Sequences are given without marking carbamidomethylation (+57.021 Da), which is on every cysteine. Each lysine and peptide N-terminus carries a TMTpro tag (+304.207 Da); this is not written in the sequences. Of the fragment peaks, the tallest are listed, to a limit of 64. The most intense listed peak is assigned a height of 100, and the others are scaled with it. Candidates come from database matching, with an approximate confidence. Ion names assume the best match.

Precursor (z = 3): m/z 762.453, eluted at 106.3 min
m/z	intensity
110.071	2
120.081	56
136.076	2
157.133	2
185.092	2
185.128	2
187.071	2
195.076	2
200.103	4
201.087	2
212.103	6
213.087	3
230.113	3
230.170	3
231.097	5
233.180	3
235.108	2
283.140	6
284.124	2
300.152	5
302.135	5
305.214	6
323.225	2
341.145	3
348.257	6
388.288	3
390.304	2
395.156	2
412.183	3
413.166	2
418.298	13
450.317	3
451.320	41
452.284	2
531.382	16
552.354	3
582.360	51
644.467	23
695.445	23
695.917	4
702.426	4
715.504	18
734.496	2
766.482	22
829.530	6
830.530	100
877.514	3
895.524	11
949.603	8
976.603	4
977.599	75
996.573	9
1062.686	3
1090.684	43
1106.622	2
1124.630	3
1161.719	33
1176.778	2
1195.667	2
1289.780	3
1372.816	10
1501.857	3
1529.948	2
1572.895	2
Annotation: 120.081 [immonium F], 157.133 [int(LA-CO)], 185.128 [int(LA)], 187.071 [int(AN[Deamidated])], 200.103 [int(AQ)], 201.087 [int(EA)], 212.103 [int(QT-H2O)], 213.087 [int(TE-H2O)], 230.113 [int(QT)], 231.097 [int(TE)], 284.124 [int(TEA-H2O)], 302.135 [int(TEA)], 305.214 [whole tag], 390.304 [a1+], 418.298 [b1+], 451.320 [y1+], 531.382 [b2+], 582.360 [y2+], 644.467 [b3+], 695.445 [y3+], 715.504 [b4+], 766.482 [y4+], 830.530 [b5+], 877.514 [y5-H2O+], 895.524 [y5+], 949.603 [a6+], 977.599 [b6+], 996.573 [y6+], 1062.686 [a7+], 1090.684 [b7+], 1106.622 [y7-H2O+], 1124.630 [y7+], 1161.719 [b8+], 1195.667 [y8+], 1289.780 [b9+], 1372.816 [b10-H2O+], 1501.857 [b11-H2O+], 1572.895 [b12-H2O+]
Suggested sequence: ILLAN[Deamidated]FLAQTEALMK (confident)
PTMs: deamidation on N5; Molecular formula: C93[13C]14H179N19[15N]4O28S; Calculated mass: 2284.3362 Da; Bonds covered: 14 of 14; Organism: Rattus norvegicus

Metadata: Organism(s): Rattus norvegicus. Proteolysis: trypsin. Analysis was carried out on Q Exactive HF.